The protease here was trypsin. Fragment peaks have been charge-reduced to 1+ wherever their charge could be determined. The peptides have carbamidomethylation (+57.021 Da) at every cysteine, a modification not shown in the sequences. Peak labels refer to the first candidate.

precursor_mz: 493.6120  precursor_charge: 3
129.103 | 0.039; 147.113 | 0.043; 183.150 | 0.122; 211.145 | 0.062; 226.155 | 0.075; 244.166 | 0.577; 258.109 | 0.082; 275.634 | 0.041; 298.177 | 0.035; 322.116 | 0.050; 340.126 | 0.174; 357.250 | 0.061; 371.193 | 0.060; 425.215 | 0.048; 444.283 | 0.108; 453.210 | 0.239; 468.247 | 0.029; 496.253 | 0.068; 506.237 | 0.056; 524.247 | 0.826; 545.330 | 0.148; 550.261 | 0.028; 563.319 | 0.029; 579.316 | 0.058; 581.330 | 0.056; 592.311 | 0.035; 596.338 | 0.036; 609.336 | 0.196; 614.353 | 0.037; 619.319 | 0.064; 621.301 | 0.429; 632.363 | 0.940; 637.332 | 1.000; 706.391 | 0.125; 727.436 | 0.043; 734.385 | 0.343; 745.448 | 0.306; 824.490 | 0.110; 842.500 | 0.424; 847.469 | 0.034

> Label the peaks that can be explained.
  147.113 y1
  244.166 y2
  357.250 y3
  444.283 y4
  545.330 y5
  632.363 y6
  745.448 y7
  842.500 y8
  340.126 b3
  453.210 b4
  524.247 b5
  637.332 b6
  734.385 b7
  847.469 b8
  129.103 y1-H2O
  226.155 y2-H2O
  614.353 y6-H2O
  727.436 y7-H2O
  824.490 y8-H2O
  322.116 b3-H2O
  506.237 b5-H2O
  619.319 b6-H2O
  609.336 b12-H2O²⁺
  425.215 a4
  496.253 a5
  706.391 a7
  183.150 LP-CO internal
  211.145 LP internal
  298.177 PLS internal

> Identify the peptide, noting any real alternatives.
SDHLALPLSTSLPK (confidence 99%)

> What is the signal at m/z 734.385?
The m/z 734.385 peak is b7, meaning the first 7 residues (SDHLALP), charge 1+.

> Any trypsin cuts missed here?
None were missed.

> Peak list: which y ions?
y1, y2, y3, y4, y5, y6, y7 and y8.

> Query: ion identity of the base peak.
The signal at m/z 637.332 is annotated b6: the first 6 residues (SDHLAL), charge 1+.